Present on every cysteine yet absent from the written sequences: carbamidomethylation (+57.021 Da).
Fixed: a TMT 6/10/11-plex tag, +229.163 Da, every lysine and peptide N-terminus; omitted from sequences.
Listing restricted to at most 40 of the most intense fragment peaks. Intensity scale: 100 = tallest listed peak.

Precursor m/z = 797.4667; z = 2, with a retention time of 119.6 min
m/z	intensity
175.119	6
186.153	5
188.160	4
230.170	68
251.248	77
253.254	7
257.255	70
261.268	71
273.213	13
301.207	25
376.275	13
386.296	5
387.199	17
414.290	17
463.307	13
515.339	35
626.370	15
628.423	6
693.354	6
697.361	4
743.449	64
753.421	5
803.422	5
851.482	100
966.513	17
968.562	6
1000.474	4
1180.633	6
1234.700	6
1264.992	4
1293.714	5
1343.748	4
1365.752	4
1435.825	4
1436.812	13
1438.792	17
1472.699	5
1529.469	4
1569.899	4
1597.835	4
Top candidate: ALTIDPQYSK
Probability: 0.99
Other candidates: -
PTMs: only the fixed ones; Formula: C67[13C]8H122N14[15N]2O21; Calculated monoisotopic mass: 1592.9180 Da; Precursor mass error: +0.6 ppm; Share of listed intensity explained: 54%; Bond coverage: 8 of 9
What each peak is: cleaved tag = 230.170, a1 = 273.213, b1 = 301.207, y1 = 376.275, a2 = 386.296, b2 = 414.290, y2 = 463.307, b3 = 515.339, y3 = 626.370, b4 = 628.423, b5 = 743.449, y5 = 851.482, y6 = 966.513, b7 = 968.562, y8 = 1180.633, y9 = 1293.714

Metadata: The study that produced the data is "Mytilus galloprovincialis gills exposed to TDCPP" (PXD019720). The analysed material came from Mytilus galloprovincialis. Digestion: trypsin. Mass spectrometer used: LTQ Orbitrap Elite.